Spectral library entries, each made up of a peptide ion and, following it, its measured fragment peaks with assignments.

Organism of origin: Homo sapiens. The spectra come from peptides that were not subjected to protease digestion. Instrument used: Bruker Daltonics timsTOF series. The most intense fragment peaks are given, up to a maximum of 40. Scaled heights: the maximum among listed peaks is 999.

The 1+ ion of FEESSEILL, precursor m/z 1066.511
822.3460|999 b7
709.2620|890 b6
691.2530|675 b6-H2O
804.3380|366 b7-H2O
675.2890|329
794.3530|282 a7
935.4310|264 b8
777.3310|234
681.2630|230 a6
433.1560|220 int EESS
659.3300|213
917.4180|180 b8-H2O
415.1440|173
530.2780|171
657.2670|165
806.3690|158
580.2200|155 b5
546.2360|152
673.2370|137
493.1900|133 b4
604.2080|132
606.2660|127
518.2160|118
535.2000|112
457.1650|108
277.1110|107
544.1980|106
734.2890|105
787.3500|98
569.2820|97
406.1540|93 b3
417.1860|91
502.2690|91
759.2980|91
399.1890|90
719.3590|89
562.2070|89 b5-H2O
907.4270|87 a8
436.1720|83
899.4120|80
Posterior probability: 0.90